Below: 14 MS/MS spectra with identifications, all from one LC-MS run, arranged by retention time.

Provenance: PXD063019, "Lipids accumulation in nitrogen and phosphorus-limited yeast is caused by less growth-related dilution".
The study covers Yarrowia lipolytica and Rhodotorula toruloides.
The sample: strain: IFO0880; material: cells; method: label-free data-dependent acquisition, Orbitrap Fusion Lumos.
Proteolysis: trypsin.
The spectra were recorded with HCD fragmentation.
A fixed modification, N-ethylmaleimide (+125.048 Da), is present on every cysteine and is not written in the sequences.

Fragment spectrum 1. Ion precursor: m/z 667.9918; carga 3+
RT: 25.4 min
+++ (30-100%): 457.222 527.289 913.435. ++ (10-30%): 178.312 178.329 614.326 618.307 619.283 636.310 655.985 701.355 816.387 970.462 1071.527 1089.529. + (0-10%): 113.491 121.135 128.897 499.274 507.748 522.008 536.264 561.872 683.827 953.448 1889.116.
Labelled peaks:
m/z 527.29: y5
m/z 614.33: y6
m/z 701.36: y7
m/z 816.39: y8
m/z 913.44: y9
m/z 457.22: y9^2
m/z 507.75: y10^2
m/z 683.83: y14^2
m/z 636.31: b5
m/z 1089.53: b10
m/z 618.31: b5-H2O
m/z 619.28: b5-NH3
m/z 970.46: b9-H2O
m/z 1071.53: b10-H2O
m/z 536.26: b10-H2O^2
Rank 1: QLEHQPPASTPDSSPSPAR
Conf.: high
Not ruled out: none close
Cleavages seen: 7 of 18
Species: Rhodotorula toruloides
Stretches of unproven order: Q1-Q5, P6-S9, P15-R19

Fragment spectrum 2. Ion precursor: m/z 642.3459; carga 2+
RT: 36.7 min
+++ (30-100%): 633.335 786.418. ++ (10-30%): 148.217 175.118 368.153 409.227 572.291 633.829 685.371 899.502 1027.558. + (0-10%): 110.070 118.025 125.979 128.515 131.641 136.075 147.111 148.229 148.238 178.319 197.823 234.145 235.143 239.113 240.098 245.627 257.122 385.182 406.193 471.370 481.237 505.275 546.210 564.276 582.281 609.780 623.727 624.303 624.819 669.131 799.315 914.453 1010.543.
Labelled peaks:
m/z 175.12: y1
m/z 409.23: y3
m/z 572.29: y4
m/z 685.37: y5
m/z 786.42: y6
m/z 899.50: y7
m/z 1027.56: y8
m/z 257.12: b2
m/z 385.18: b3
m/z 1010.54: y8-NH3
m/z 505.28: y8-H2O^2
m/z 239.11: b2-H2O
m/z 240.10: b2-NH3
m/z 368.15: b3-NH3
m/z 481.24: b4-NH3
m/z 582.28: b5-NH3
m/z 633.34: p-H2O^2
m/z 633.83: p-NH3^2
m/z 110.07: imm. H
m/z 136.08: imm. Y
Rank 1: QQQITLYPHR
Conf.: very high
Not ruled out: none close
Cleavages seen: 7 of 9
Stretches of unproven order: P8-H9

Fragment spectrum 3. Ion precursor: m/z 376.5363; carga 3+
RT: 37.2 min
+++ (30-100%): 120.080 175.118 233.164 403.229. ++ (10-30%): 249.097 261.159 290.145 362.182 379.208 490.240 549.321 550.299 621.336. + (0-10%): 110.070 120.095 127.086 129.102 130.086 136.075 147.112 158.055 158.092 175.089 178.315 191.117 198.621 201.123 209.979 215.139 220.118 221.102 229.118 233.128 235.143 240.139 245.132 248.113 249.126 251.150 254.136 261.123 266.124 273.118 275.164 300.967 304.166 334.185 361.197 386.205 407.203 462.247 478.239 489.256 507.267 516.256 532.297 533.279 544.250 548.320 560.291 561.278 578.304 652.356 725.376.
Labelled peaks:
m/z 175.12: y1
m/z 290.15: y2
m/z 403.23: y3
m/z 550.30: y4
m/z 621.34: y5
m/z 266.12: b2
m/z 379.21: b3
m/z 507.27: b4
m/z 254.14: b4^2
m/z 578.30: b5
m/z 725.38: b6
m/z 158.09: y1-NH3
m/z 273.12: y2-NH3
m/z 386.21: y3-NH3
m/z 248.11: b2-H2O
m/z 249.10: b2-NH3
m/z 361.20: b3-H2O
m/z 362.18: b3-NH3
m/z 489.26: b4-H2O
m/z 490.24: b4-NH3
m/z 245.13: b4-H2O^2
m/z 560.29: b5-H2O
m/z 561.28: b5-NH3
m/z 201.12: int(ID-CO)
m/z 229.12: int(ID)
m/z 233.16: int(FI-CO)
m/z 251.15: int(HL)
m/z 261.16: int(FI)
m/z 110.07: imm. H
m/z 120.08: imm. F
Rank 1: QHLQAFIDR
Conf.: very high
Not ruled out: none close
Cleavages seen: 7 of 8
Stretches of unproven order: Q1-H2

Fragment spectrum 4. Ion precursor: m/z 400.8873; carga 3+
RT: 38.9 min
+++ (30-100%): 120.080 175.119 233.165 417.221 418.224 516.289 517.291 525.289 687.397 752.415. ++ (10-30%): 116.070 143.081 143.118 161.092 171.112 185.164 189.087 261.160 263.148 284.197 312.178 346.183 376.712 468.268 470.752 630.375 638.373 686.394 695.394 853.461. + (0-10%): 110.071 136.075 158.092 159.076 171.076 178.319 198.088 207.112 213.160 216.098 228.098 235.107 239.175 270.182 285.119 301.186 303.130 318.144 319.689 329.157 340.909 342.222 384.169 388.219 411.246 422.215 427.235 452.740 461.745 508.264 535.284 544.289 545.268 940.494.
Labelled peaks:
m/z 175.12: y1
m/z 312.18: y2
m/z 411.25: y3
m/z 468.27: y4
m/z 525.29: y5
m/z 263.15: y5^2
m/z 638.37: y6
m/z 319.69: y6^2
m/z 695.39: y7
m/z 752.42: y8
m/z 376.71: y8^2
m/z 853.46: y9
m/z 427.24: y9^2
m/z 940.49: y10
m/z 470.75: y10^2
m/z 544.29: y11^2
m/z 261.16: b2
m/z 158.09: y1-NH3
m/z 508.26: y5-NH3
m/z 461.75: y10-H2O^2
m/z 535.28: y11-H2O^2
m/z 545.27: b6-H2O
m/z 233.17: a2
m/z 143.12: int(GI-CO)
m/z 159.08: int(TG)
m/z 161.09: int(ST-CO)
m/z 171.08: int(ST-H2O)
m/z 171.11: int(GI)
m/z 189.09: int(ST)
m/z 198.09: int(TGG-H2O)
m/z 207.11: int(FS-CO)
m/z 216.10: int(TGG)
m/z 235.11: int(FS)
m/z 303.13: int(STGG)
m/z 110.07: imm. H
m/z 120.08: imm. F
Rank 1: IFSTGGIGGVHR
Conf.: very high
Not ruled out: none close
Cleavages seen: 11 of 11
Stretches of unproven order: none

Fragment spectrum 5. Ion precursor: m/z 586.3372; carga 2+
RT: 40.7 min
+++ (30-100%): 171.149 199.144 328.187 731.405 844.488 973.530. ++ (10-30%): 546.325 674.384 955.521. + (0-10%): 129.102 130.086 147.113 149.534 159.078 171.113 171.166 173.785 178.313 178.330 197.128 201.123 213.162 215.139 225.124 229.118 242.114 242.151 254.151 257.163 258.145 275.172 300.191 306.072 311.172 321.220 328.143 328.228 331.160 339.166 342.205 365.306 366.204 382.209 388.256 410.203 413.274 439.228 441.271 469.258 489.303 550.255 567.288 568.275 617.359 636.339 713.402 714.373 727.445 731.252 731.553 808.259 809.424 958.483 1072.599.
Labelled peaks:
m/z 147.11: y1
m/z 275.17: y2
m/z 388.26: y3
m/z 489.30: y4
m/z 546.33: y5
m/z 617.36: y6
m/z 674.38: y7
m/z 731.41: y8
m/z 366.20: y8^2
m/z 844.49: y9
m/z 973.53: y10
m/z 1072.60: y11
m/z 199.14: b2
m/z 328.19: b3
m/z 441.27: b4
m/z 129.10: y1-H2O
m/z 130.09: y1-NH3
m/z 258.15: y2-NH3
m/z 714.37: y8-NH3
m/z 955.52: y10-H2O
m/z 171.15: a2
m/z 300.19: a3
m/z 413.27: a4
m/z 171.11: int(IG)
m/z 197.13: int(TL-H2O)
m/z 201.12: int(VE-CO)
m/z 215.14: int(TL)
m/z 229.12: int(VE)
m/z 242.15: int(LQ)
m/z 342.21: int(VEI)
Rank 1: VVEIGGAGTLQK
Conf.: very high
Not ruled out: none close
Cleavages seen: 11 of 11
Stretches of unproven order: none

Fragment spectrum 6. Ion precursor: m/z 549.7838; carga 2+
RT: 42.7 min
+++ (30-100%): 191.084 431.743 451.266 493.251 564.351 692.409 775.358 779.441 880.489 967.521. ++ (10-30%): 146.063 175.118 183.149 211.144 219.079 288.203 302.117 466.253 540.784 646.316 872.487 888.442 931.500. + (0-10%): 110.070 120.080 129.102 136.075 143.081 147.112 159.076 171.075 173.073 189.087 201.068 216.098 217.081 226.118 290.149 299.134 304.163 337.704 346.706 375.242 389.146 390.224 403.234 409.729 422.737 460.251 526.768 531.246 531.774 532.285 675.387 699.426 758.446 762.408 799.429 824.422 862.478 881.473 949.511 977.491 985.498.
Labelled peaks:
m/z 175.12: y1
m/z 288.20: y2
m/z 451.27: y3
m/z 564.35: y4
m/z 692.41: y5
m/z 346.71: y5^2
m/z 779.44: y6
m/z 390.22: y6^2
m/z 880.49: y7
m/z 967.52: y8
m/z 219.08: b2
m/z 675.39: y5-NH3
m/z 762.41: y6-NH3
m/z 862.48: y7-H2O
m/z 431.74: y7-H2O^2
m/z 949.51: y8-H2O
m/z 201.07: b2-H2O
m/z 302.12: b3-H2O
m/z 389.15: b4-H2O
m/z 191.08: a2
m/z 540.78: p-H2O^2
m/z 171.08: int(ST-H2O)
m/z 189.09: int(ST)
m/z 216.10: int(SQ)
m/z 136.08: imm. Y
Rank 1: MSTSQIYIR
Conf.: very high
Not ruled out: none close
Cleavages seen: 8 of 8
Stretches of unproven order: none
Another precursor seems to contribute: LPIEGEGIDR, charge 2, m/z 549.79; its peaks: b2 211.14, y4 460.25, y6 646.32, y7 775.36, y8 888.44, y9 985.50

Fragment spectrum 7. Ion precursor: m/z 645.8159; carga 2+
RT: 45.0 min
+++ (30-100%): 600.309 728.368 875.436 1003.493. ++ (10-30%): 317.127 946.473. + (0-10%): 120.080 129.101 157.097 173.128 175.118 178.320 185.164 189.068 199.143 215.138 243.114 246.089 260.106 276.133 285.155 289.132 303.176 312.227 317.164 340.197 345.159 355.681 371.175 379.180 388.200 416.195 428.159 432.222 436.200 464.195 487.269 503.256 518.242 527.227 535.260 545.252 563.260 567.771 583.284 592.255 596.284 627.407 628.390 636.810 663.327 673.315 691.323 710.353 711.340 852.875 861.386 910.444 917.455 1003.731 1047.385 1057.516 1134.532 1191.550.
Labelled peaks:
m/z 175.12: y1
m/z 303.18: y3
m/z 432.22: y4
m/z 503.26: y5
m/z 600.31: y6
m/z 728.37: y7
m/z 875.44: y8
m/z 946.47: y9
m/z 1003.49: y10
m/z 1134.53: y11
m/z 567.77: y11^2
m/z 1191.55: y12
m/z 596.28: y12^2
m/z 157.10: b2
m/z 345.16: b4
m/z 416.20: b5
m/z 563.26: b6
m/z 691.32: b7
m/z 583.28: y6-NH3
m/z 710.35: y7-H2O
m/z 711.34: y7-NH3
m/z 355.68: y7-H2O^2
m/z 545.25: b6-H2O
m/z 673.32: b7-H2O
m/z 129.10: a2
m/z 317.16: a4
m/z 388.20: a5
m/z 663.33: a7
m/z 636.81: p-H2O^2
m/z 189.07: int(GM)
m/z 246.09: int(GMG)
m/z 260.11: int(MGA)
m/z 276.13: int(FQ)
m/z 317.13: int(GMGA)
m/z 120.08: imm. F
Rank 1: VGMGAFQPAEGAR
Conf.: very high
Not ruled out: none close
Cleavages seen: 11 of 12
Stretches of unproven order: G11-A12

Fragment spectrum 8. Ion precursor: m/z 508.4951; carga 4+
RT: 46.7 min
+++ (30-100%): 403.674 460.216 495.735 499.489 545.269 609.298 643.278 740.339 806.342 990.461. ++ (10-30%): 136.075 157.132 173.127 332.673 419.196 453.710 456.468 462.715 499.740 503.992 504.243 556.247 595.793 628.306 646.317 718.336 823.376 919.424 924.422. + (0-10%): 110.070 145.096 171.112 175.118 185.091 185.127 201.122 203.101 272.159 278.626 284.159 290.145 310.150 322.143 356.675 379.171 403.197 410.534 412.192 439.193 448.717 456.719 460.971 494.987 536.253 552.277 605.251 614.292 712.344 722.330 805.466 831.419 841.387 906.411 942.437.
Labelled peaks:
m/z 175.12: y1
m/z 290.15: y2
m/z 556.25: y4
m/z 278.63: y4^2
m/z 643.28: y5
m/z 322.14: y5^2
m/z 806.34: y6
m/z 403.67: y6^2
m/z 919.42: y7
m/z 460.22: y7^2
m/z 990.46: y8
m/z 495.74: y8^2
m/z 545.27: y9^2
m/z 595.79: y10^2
m/z 646.32: y11^2
m/z 310.15: b3
m/z 439.19: b4
m/z 552.28: b5
m/z 609.30: b6
m/z 740.34: b7
m/z 841.39: b8
m/z 942.44: b9
m/z 722.33: b7-H2O
m/z 823.38: b8-H2O
m/z 412.19: b8-H2O^2
m/z 924.42: b9-H2O
m/z 462.72: b9-H2O^2
m/z 145.10: a2
m/z 712.34: a7
m/z 503.99: p-H2O^4
m/z 504.24: p-NH3^4
m/z 157.13: int(AI-CO)
m/z 171.11: int(LG)
m/z 173.13: int(TV-CO)
m/z 185.09: int(TT-H2O)
m/z 185.13: int(AI)
m/z 201.12: int(TV)
m/z 203.10: int(TT)
m/z 272.16: int(TVA)
m/z 110.07: imm. H
m/z 136.08: imm. Y
Rank 1: TAHELGMTTVAIYSHEDR
Conf.: very high
Not ruled out: none close
Cleavages seen: 14 of 17
Stretches of unproven order: T1-H3, H15-E16

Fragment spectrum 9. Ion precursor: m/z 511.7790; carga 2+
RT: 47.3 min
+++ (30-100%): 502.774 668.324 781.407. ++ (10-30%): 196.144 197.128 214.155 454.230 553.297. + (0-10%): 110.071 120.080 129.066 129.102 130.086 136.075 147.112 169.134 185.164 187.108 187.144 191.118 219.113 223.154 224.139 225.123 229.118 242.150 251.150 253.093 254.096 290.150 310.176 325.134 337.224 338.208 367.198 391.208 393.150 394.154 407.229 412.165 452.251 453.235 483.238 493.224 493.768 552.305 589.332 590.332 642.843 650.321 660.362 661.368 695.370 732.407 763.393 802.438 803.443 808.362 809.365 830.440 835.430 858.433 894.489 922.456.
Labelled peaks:
m/z 147.11: y1
m/z 310.18: y2
m/z 367.20: y3
m/z 454.23: y4
m/z 553.30: y5
m/z 668.32: y6
m/z 781.41: y7
m/z 391.21: y7^2
m/z 894.49: y8
m/z 242.15: b2
m/z 129.10: y1-H2O
m/z 130.09: y1-NH3
m/z 763.39: y7-H2O
m/z 224.14: b2-H2O
m/z 225.12: b2-NH3
m/z 337.22: b3-H2O
m/z 338.21: b3-NH3
m/z 452.25: b4-H2O
m/z 453.24: b4-NH3
m/z 552.31: b5-NH3
m/z 695.37: b7-H2O
m/z 858.43: b8-H2O
m/z 214.16: a2
m/z 502.77: p-H2O^2
m/z 187.11: int(VS)
m/z 229.12: int(LD)
m/z 136.08: imm. Y
Rank 1: QILDVSGYK
Conf.: very high
Not ruled out: none close
Cleavages seen: 8 of 8
Species: Rhodotorula toruloides
Stretches of unproven order: none

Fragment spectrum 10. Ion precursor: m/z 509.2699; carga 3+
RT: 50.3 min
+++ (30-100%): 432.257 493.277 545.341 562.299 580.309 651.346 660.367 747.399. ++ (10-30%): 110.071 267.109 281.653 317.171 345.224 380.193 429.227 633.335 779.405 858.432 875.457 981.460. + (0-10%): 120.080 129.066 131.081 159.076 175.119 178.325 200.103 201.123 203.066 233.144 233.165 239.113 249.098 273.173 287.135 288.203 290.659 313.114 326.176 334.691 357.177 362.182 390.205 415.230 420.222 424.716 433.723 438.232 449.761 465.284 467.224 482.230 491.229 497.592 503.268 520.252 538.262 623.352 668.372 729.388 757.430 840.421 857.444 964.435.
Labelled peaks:
m/z 175.12: y1
m/z 288.20: y2
m/z 345.22: y3
m/z 432.26: y4
m/z 545.34: y5
m/z 273.17: y5^2
m/z 660.37: y6
m/z 747.40: y7
m/z 875.46: y8
m/z 438.23: y8^2
m/z 267.11: b2
m/z 380.19: b3
m/z 493.28: b4
m/z 580.31: b5
m/z 290.66: b5^2
m/z 651.35: b6
m/z 326.18: b6^2
m/z 779.41: b7
m/z 390.21: b7^2
m/z 433.72: b8^2
m/z 981.46: b9
m/z 415.23: y4-NH3
m/z 729.39: y7-H2O
m/z 857.44: y8-H2O
m/z 858.43: y8-NH3
m/z 429.23: y8-H2O^2
m/z 249.10: b2-H2O
m/z 362.18: b3-H2O
m/z 562.30: b5-H2O
m/z 281.65: b5-H2O^2
m/z 633.34: b6-H2O
m/z 317.17: b6-H2O^2
m/z 424.72: b8-H2O^2
m/z 964.44: b9-NH3
m/z 482.23: b9-H2O^2
m/z 239.11: a2
m/z 465.28: a4
m/z 623.35: a6
m/z 503.27: p-H2O^3
m/z 131.08: int(SA-CO)
m/z 159.08: int(SA)
m/z 200.10: int(AQ)
m/z 201.12: int(IS)
m/z 203.07: int(SD)
m/z 287.14: int(SAQ)
m/z 110.07: imm. H
Rank 1: HELISAQSDLSGLR
Conf.: very high
Not ruled out: none close
Cleavages seen: 12 of 13
Stretches of unproven order: H1-E2

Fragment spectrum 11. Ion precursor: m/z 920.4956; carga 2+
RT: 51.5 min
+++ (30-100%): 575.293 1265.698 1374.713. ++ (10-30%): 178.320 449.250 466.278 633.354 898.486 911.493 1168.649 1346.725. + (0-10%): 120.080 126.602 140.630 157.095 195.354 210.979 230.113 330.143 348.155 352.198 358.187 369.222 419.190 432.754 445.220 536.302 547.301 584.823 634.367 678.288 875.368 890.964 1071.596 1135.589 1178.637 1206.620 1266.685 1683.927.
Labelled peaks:
m/z 369.22: y3
m/z 466.28: y4
m/z 634.37: y6
m/z 1071.60: y11
m/z 536.30: y11^2
m/z 1168.65: y12
m/z 584.82: y12^2
m/z 1265.70: y13
m/z 633.35: y13^2
m/z 348.16: b3
m/z 419.19: b4
m/z 575.29: b5
m/z 1135.59: b11
m/z 1206.62: b12
m/z 1374.71: b14
m/z 352.20: y3-NH3
m/z 449.25: y4-NH3
m/z 330.14: b3-H2O
m/z 547.30: a5
m/z 1178.64: a12
m/z 1346.73: a14
m/z 911.49: p-H2O^2
m/z 120.08: imm. F
Rank 1: [Acetyl]-ASFARPPPPATAPAPPPR
Conf.: very high
Not ruled out: none close
Cleavages seen: 9 of 17
Stretches of unproven order: A1-F3, P8-T11, P13-A14, P16-R18

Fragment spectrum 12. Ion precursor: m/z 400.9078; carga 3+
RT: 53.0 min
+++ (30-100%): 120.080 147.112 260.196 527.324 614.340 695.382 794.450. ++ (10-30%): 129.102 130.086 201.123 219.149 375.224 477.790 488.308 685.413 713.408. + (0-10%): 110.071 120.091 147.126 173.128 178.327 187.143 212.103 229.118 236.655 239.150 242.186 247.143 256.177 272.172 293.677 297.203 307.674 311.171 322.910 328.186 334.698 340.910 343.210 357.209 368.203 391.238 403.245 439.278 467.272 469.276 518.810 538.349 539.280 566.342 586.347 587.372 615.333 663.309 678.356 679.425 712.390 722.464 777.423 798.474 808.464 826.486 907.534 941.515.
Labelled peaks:
m/z 147.11: y1
m/z 260.20: y2
m/z 375.22: y3
m/z 488.31: y4
m/z 587.37: y5
m/z 798.47: y7
m/z 477.79: y8^2
m/z 527.32: y9^2
m/z 247.14: b2
m/z 403.25: b3
m/z 614.34: b5
m/z 307.67: b5^2
m/z 713.41: b6
m/z 357.21: b6^2
m/z 826.49: b7
m/z 941.52: b8
m/z 129.10: y1-H2O
m/z 130.09: y1-NH3
m/z 242.19: y2-H2O
m/z 469.28: y8-NH3^2
m/z 219.15: a2
m/z 586.35: a5
m/z 685.41: a6
m/z 201.12: int(LD-CO)
m/z 212.10: int(PN)
m/z 229.12: int(LD)
m/z 256.18: int(VR)
m/z 311.17: int(PNV)
m/z 328.19: int(VLD)
m/z 368.20: int(RPN)
m/z 467.27: int(VRPN)
m/z 539.28: int(PNVLD)
m/z 120.08: imm. F
Rank 1: FVRPNVLDIK
Conf.: very high
Not ruled out: none close
Cleavages seen: 8 of 9
Stretches of unproven order: P4-N5

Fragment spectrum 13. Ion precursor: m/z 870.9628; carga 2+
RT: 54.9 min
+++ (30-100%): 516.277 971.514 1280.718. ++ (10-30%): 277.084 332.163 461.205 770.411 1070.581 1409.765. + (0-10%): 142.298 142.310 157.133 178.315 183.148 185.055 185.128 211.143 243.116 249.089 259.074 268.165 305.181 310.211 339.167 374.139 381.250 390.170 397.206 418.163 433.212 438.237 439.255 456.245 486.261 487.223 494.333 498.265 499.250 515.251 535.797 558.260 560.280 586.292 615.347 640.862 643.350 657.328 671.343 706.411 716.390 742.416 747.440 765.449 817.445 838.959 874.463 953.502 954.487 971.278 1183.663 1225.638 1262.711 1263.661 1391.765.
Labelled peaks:
m/z 305.18: y3
m/z 516.28: y5
m/z 615.35: y6
m/z 716.39: y7
m/z 817.45: y8
m/z 874.46: y9
m/z 971.51: y10
m/z 486.26: y10^2
m/z 1070.58: y11
m/z 535.80: y11^2
m/z 1183.66: y12
m/z 1280.72: y13
m/z 640.86: y13^2
m/z 1409.77: y14
m/z 185.13: b2
m/z 332.16: b3
m/z 461.21: b4
m/z 558.26: b5
m/z 671.34: b6
m/z 770.41: b7
m/z 1225.64: b12
m/z 498.27: y5-H2O
m/z 499.25: y5-NH3
m/z 953.50: y10-H2O
m/z 954.49: y10-NH3
m/z 1262.71: y13-H2O
m/z 1391.77: y14-H2O
m/z 268.17: b3-CH4SO
m/z 397.21: b4-CH4SO
m/z 706.41: b7-CH4SO
m/z 157.13: a2
m/z 433.21: a4
m/z 643.35: a6
m/z 742.42: a7
m/z 838.96: p-CH4SO^2
m/z 183.15: int(PI-CO)
m/z 211.14: int(PI)
m/z 249.09: int(M[Oxidation]E-CO)
m/z 259.07: int(M[Oxidation]E-H2O)
m/z 277.08: int(M[Oxidation]E)
m/z 310.21: int(PIV)
m/z 374.14: int(M[Oxidation]EP)
m/z 390.17: int(LM[Oxidation]E)
m/z 439.26: int(EPIV)
m/z 456.25: int(PGTTV)
m/z 487.22: int(LM[Oxidation]EP)
Rank 1: ALM[Oxidation]EPIVPGTTVPNGTK
Conf.: very high
Not ruled out: none close
Cleavages seen: 12 of 16
Stretches of unproven order: A1-L2, P13-N14, G15-K17

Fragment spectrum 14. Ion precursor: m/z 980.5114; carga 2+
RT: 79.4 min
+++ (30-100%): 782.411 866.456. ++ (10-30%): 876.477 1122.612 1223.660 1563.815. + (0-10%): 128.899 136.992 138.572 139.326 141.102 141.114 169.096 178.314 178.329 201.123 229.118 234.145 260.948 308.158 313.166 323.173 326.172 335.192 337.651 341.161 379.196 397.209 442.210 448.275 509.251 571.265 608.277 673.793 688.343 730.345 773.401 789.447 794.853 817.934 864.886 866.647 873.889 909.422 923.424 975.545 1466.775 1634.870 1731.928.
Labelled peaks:
m/z 234.15: y2
m/z 335.19: y3
m/z 448.28: y4
m/z 789.45: y7
m/z 876.48: y8
m/z 975.55: y9
m/z 1122.61: y10
m/z 1223.66: y11
m/z 1466.78: y13
m/z 1563.82: y14
m/z 782.41: y14^2
m/z 817.93: y15^2
m/z 866.46: y16^2
m/z 229.12: b2
m/z 326.17: b3
m/z 397.21: b4
m/z 773.40: y14-H2O^2
m/z 308.16: b3-H2O
m/z 379.20: b4-H2O
m/z 201.12: a2
m/z 141.10: int(PA-CO)
m/z 169.10: int(PA)
m/z 323.17: int(PAPG)
m/z 341.16: int(PGW)
m/z 442.21: int(PGWT)
m/z 509.25: int(PAPGW)
m/z 688.34: int(PGWTFV)
Rank 1: EVPAPGWTFVSNQVLTSK
Conf.: very high
Not ruled out: none close
Cleavages seen: 12 of 17
Stretches of unproven order: E1-V2, G6-W7, N12-V14, S17-K18